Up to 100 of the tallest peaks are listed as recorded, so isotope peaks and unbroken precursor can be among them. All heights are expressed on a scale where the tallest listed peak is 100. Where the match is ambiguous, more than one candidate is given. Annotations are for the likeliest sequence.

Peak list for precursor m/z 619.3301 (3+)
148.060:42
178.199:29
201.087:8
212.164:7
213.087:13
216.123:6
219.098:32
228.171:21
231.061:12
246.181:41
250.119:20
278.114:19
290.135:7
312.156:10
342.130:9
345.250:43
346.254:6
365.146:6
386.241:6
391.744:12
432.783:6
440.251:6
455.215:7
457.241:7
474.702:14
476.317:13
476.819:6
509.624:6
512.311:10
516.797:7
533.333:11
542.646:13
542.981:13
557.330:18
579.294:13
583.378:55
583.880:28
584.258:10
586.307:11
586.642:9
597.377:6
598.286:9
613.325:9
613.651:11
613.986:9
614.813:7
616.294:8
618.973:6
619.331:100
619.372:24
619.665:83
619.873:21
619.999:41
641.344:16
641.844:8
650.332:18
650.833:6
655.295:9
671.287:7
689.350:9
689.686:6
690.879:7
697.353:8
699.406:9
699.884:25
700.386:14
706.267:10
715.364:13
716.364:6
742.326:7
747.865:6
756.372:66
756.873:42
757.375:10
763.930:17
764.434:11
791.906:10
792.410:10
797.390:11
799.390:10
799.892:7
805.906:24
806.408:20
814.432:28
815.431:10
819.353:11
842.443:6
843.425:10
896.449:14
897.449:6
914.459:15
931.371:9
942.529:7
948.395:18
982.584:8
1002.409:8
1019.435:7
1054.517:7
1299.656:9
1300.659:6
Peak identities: 246.181 -> y2 +KV | 345.250 -> y3 +V | 557.330 -> y5 +PD | 699.406 -> y7 +AA | 814.432 -> y8 +D | 942.529 -> y9 +K | 699.884 -> y15(2+) | 763.930 -> y16(2+) +K | 509.624 -> y16(3+) | 542.646 -> y17(3+) +V | 231.061 -> b2 +DD | 616.294 -> b6 | 715.364 -> b7 +V | 843.425 -> b9 +GA | 914.459 -> b10 +A | 579.294 -> b12(2+) +KD | 614.813 -> b13(2+) +A | 1299.656 -> b14 +A | 650.332 -> b14(2+) | 756.372 -> b16(2+) +PD | 805.906 -> b17(2+) +V | 228.171 -> y2-H2O | 690.879 -> y15-H2O(2+) | 598.286 -> b6-H2O | 697.353 -> b7-H2O | 896.449 -> b10-H2O | 747.865 -> b16-NH3(2+) | 815.431 -> a9 | 613.325 -> parent-H2O(3+) | 613.651 -> parent-NH3(3+) | 619.331 -> parent(3+) | 213.087 -> PD internal | 312.156 -> PDV internal | 386.241 -> VKSA internal | 440.251 -> PDVK internal | 346.254 -> y3 13C | 542.981 -> y17(3+) 13C | 613.986 -> parent-NH3(3+) 13C | 619.665 -> parent(3+) 13C | 619.999 -> parent(3+) 13C2 | 650.833 -> b14(2+) 13C | 700.386 -> y15(2+) 13C | 716.364 -> b7 13C | 756.873 -> b16(2+) 13C | 757.375 -> b16(2+) 13C2 | 764.434 -> y16(2+) 13C | 806.408 -> b17(2+) 13C | 897.449 -> b10-H2O 13C | 1300.659 -> b14 13C
Match: DDVKSAVGAAKDAAPDVKV
How sure: secure, 99%
Molecular formula: C79H134N22O29; Calculated monoisotopic mass: 1854.9687 Da; Error: -0.1 ppm; Organism: Physcomitrium patens; Neutral mass: 1854.968 Da; Residues whose order the peaks leave open: S5-A6, G8-A9, P15-D16, K18-V19

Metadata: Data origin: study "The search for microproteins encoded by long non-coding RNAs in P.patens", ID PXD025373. The sample was obtained from Physcomitrium patens. Sample conditions: material: gametophore; extract: endogenous peptides. No digest: the peptides were measured without adding a protease. MS instrument: Q Exactive HF | fragmentation: HCD.